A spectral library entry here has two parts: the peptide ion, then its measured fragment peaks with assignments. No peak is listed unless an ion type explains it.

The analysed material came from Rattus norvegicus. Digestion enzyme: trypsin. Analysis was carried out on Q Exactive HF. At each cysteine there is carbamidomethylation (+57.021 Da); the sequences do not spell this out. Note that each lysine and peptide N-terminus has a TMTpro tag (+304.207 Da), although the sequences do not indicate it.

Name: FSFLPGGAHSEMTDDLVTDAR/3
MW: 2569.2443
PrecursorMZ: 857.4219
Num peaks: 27
110.071 96 imm H
120.081 17 imm F
175.119 21 y1
212.103 11 internal-PGG
246.156 74 y2
452.283 14 b1
539.315 15 b2
674.383 29 y6
686.384 54 b3
771.476 17 a4
789.411 26 y7
799.468 100 b4
904.436 12 y8
1010.565 22 b7
1081.601 44 b8
1136.526 31 y10
1218.660 19 b9
1265.568 33 y11
1305.692 16 b10
1352.601 73 y12
1416.723 13 b11-H2O
1434.735 20 b11
1471.648 12 y13-H2O
1489.660 30 y13
1753.779 16 y17-H2O
1771.792 66 y17
1896.876 23 b15
Estimated probability: 0.99

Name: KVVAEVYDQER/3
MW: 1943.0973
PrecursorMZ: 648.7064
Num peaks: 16
175.119 16 y1
432.220 34 y3
710.311 5 y5
737.517 7 b1
809.379 11 y6
836.586 9 b2
935.654 9 b3
938.422 6 y7
1006.691 6 b4
1009.459 17 y8
1108.528 15 y9
1135.734 17 b5
1207.596 16 y10
1234.803 12 b6
1512.893 16 b8
1944.106 100 precursor
Estimated probability: 0.99